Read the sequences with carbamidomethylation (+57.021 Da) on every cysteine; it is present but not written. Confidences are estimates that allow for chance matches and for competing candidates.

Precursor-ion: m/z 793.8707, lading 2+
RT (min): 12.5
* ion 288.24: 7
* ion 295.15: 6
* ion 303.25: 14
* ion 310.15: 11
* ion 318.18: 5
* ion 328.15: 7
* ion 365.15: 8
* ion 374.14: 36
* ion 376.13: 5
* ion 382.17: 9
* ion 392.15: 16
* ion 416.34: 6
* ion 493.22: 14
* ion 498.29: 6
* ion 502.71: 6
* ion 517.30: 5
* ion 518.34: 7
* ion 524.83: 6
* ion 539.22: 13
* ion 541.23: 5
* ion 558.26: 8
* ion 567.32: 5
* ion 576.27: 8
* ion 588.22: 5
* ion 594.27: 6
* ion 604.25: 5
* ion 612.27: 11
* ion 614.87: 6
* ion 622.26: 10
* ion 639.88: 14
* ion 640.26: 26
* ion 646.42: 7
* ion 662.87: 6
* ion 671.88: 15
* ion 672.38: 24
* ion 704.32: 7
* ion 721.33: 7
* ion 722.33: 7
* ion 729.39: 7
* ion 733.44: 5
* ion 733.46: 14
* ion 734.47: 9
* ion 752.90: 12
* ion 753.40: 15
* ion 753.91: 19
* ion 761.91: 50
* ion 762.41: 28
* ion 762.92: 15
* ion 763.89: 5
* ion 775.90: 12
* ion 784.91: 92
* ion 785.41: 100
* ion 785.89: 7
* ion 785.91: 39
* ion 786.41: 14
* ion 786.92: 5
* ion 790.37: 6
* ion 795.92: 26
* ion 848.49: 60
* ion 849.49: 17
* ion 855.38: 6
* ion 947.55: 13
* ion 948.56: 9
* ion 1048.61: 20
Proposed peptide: EDM[Oxidation]FTVDSETLRK
Confidence: 99%
Chemical formula: C66H107N17O26S; Precursor error: -1.6 ppm; Matched intensity: 42%; Backbone bonds with an ion: 11 of 12; Organism: Saccharomyces cerevisiae; Neutral mass: 1585.727 Da; Termini: one end was not made by the enzyme; Order taken from the database: R12-K13
Ion assignments:
| m/z | ion |
|---|---|
| 784.91 | precursor-H2O^2 |
| 848.49 | y_7 |
| 374.14 | b_3-H2O |
| 640.26 | b_5 |
| 1048.61 | y_9 |
| 849.49 | y_7 iso1 |
| 392.15 | b_3 |
| 671.88 | y_11^2 |
| 733.46 | y_6 |
| 303.25 | y_2 |
| 539.22 | b_4 |
| 947.55 | y_8 |
| 612.27 | a_5 |
| 622.26 | b_5-H2O |
| 948.56 | y_8 iso1 |
| 734.47 | y_6 iso1 |
| 646.42 | y_5 |
| 721.33 | b_6-H2O |
| 729.39 | y_12^2 |
| 416.34 | y_3 |
| 524.83 | y_9^2 |
| 517.30 | y_4 |

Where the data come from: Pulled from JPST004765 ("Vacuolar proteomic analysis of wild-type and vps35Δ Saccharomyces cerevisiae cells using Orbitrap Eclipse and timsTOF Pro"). The sample material stems from Saccharomyces cerevisiae. Sample details: strain: BY4741; material: isolated vacuoles; genotype: wild type; time: stationary phase. Proteins were proteolysed with trypsin. Fragment m/z values are accurate only to about 0.5.